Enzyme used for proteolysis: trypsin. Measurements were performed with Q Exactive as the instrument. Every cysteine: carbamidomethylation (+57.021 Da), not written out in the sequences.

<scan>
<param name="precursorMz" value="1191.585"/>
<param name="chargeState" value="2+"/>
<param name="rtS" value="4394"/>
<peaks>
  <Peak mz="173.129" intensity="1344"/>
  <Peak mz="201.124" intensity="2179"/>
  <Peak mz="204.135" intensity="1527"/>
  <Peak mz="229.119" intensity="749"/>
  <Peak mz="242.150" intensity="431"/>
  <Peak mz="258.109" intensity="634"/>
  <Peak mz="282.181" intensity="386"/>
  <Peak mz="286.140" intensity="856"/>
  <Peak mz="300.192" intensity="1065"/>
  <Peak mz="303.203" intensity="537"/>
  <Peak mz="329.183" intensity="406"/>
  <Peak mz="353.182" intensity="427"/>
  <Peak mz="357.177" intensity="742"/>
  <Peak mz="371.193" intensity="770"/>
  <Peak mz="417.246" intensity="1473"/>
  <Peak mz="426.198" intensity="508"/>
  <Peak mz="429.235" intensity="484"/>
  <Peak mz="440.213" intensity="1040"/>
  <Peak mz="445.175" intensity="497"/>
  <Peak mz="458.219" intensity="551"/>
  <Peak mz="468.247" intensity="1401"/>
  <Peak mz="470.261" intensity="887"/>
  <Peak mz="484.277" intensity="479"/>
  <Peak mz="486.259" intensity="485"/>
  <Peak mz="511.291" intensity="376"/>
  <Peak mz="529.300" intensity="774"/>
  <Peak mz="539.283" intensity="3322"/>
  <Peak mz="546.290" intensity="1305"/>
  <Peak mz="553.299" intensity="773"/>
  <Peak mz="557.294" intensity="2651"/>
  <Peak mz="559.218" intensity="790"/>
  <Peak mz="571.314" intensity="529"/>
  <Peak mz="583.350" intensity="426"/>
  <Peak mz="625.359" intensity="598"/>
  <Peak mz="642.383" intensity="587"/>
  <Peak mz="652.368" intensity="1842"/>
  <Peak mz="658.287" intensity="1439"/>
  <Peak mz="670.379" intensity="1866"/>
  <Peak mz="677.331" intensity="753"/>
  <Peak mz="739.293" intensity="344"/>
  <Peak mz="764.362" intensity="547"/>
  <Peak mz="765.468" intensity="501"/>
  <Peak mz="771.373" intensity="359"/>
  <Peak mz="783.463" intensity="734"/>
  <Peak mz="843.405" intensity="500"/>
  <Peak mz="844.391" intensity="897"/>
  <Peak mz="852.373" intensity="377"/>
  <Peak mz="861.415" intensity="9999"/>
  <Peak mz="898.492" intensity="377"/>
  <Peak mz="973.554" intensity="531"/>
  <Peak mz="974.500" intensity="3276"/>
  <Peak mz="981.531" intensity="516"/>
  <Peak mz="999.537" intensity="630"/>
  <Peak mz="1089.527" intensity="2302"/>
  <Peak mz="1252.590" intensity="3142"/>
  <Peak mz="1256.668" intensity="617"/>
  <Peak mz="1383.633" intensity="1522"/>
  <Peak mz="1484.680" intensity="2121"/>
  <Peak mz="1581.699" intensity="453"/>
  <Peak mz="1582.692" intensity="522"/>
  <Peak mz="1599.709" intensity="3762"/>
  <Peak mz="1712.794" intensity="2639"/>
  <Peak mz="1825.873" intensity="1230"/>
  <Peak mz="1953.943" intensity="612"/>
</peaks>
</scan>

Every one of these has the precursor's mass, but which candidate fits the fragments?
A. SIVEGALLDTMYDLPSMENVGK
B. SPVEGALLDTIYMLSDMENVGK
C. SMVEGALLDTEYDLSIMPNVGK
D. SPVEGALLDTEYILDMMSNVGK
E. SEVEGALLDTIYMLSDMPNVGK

A, SIVEGALLDTMYDLPSMENVGK.

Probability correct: 99%
Explained peaks: 173.13 (a2+), 201.12 (b2+), 204.14 (y2+), 229.12 (int VE), 242.15 (int GAL), 258.11 (int EGA), 282.18 (b3-H2O+), 286.14 (int VEG), 300.19 (b3+), 303.20 (y3+), 357.18 (int VEGA), 371.19 (int EGAL), 417.25 (y4+), 429.24 (b4+), 445.18 (int PSME), 468.25 (b5-H2O+), 486.26 (b5+), 529.30 (a6+), 539.28 (b6-H2O+), 546.29 (y5+), 557.29 (b6+), 559.22 (int PSMEN), 642.38 (a7+), 652.37 (b7-H2O+), 658.29 (int PSMENV), 670.38 (b7+), 677.33 (y6+), 764.36 (y7+), 783.46 (b8+), 843.41 (y8-H2O+), 844.39 (y8-NH3+), 861.42 (y8+), 898.49 (b9+), 974.50 (y9+), 981.53 (b10-H2O+), 999.54 (b10+), 1089.53 (y10+), 1252.59 (y11+), 1383.63 (y12+), 1484.68 (y13+), 1581.70 (y14-H2O+), 1582.69 (y14-NH3+), 1599.71 (y14+), 1712.79 (y15+), 1825.87 (y16+), 1953.94 (y18+)